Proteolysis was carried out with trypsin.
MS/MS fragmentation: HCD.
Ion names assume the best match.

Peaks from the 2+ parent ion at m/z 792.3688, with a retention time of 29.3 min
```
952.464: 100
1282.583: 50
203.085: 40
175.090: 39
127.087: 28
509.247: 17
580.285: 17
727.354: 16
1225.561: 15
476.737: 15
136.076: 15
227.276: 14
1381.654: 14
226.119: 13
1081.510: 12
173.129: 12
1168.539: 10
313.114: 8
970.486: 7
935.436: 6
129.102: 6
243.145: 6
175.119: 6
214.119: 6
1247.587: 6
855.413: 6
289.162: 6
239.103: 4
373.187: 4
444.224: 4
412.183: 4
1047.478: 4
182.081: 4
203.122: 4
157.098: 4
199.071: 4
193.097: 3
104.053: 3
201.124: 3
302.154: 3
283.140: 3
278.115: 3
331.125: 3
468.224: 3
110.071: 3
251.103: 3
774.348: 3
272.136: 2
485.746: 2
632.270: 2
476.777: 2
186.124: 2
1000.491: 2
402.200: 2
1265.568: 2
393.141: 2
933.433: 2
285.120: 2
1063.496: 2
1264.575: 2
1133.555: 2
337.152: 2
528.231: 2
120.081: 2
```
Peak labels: 104.05 [M immonium] | 120.08 [F immonium] | 129.10 [VG-CO internal] | 136.08 [Y immonium] | 157.10 [VG internal] | 175.09 [a(2)] | 175.12 [y(1)] | 203.09 [b(2)] | 214.12 [VGG internal] | 226.12 [PQ internal] | 272.14 [y(2)-NH3] | 278.12 [YN internal] | 289.16 [y(2)] | 302.15 [b(3)] | 331.13 [GGSE internal] | 373.19 [PQF internal] | 444.22 [PQFA internal] | 468.22 [y(8)-NH3^2] | 476.74 [y(8)^2] | 509.25 [y(4)] | 580.29 [y(5)] | 632.27 [b(7)] | 727.35 [y(6)] | 855.41 [y(7)] | 935.44 [y(8)-NH3] | 952.46 [y(8)] | 1063.50 [y(9)-H2O] | 1081.51 [y(9)] | 1168.54 [y(10)] | 1225.56 [y(11)] | 1264.58 [y(12)-H2O] | 1265.57 [y(12)-H2O iso1] | 1282.58 [y(12)] | 1381.65 [y(13)]
Matches:
* AMVGGSEPQFAGYNR [firm]
Formula: C68H102N20O22S
Theoretical neutral mass: 1582.7198 Da
Intensity explained: 76%
Residues whose order the peaks leave open: A1-M2, G12-Y13